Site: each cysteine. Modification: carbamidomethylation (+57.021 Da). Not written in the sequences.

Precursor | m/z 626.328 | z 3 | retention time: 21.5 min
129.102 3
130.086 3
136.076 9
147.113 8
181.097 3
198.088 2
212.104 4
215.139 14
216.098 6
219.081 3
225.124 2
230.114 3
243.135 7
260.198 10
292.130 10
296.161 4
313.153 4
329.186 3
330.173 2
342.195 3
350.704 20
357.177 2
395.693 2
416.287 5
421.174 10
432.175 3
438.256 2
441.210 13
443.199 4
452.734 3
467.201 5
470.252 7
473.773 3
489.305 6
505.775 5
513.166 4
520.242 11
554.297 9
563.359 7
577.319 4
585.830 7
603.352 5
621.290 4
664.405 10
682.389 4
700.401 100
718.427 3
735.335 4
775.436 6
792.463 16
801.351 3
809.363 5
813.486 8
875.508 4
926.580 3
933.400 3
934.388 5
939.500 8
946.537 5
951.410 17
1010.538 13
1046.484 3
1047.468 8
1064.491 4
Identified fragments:
147.113: y1
260.198: y2
489.305: y4
603.352: y5
700.401: y6
350.704: y6^2
813.486: y7
292.130: b2
421.174: b3
520.242: b4
621.290: b5
735.335: b6
951.410: b8
1064.491: b9
129.102: y1-H2O
130.086: y1-NH3
682.389: y6-H2O
342.195: y6-NH3^2
933.400: b8-H2O
934.388: b8-NH3
1046.484: b9-H2O
1047.468: b9-NH3
198.088: TN-H2O internal
212.104: PN internal
216.098: TN internal
230.114: TQ internal
313.153: PNT internal
357.177: QEV internal
432.175: TNTD internal
441.210: PNTQ internal
554.297: PNTQI internal
136.076: immonium Y
Best match: YQEVTNTDLIPNTQIK
Match confidence: 0.99
Other possibilities: none
Monoisotopic mass: 1875.9578 Da
Share of listed intensity explained: 64%
Bond coverage: 12 of 15
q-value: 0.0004
Protein match: TATA box-binding protein-associated factor RNA polymerase I subunit B (TAF1B, Q53T94)
Location: 41-56
Species: Homo sapiens
Measured neutral mass: 1875.962 Da
Residues the ladder does not order: Y1-Q2, T7-D8, T13-Q14

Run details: Sampled organism(s): Homo sapiens. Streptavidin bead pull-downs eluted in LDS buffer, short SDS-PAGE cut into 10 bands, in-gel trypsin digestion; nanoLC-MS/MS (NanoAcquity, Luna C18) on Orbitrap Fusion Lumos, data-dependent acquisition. Sample details: strain: HepG2; material: cell lysate; extract: biotinylated RNA probe streptavidin pull-down; fraction: gel band 05. Enzyme: trypsin. Instrument | Orbitrap Fusion Lumos.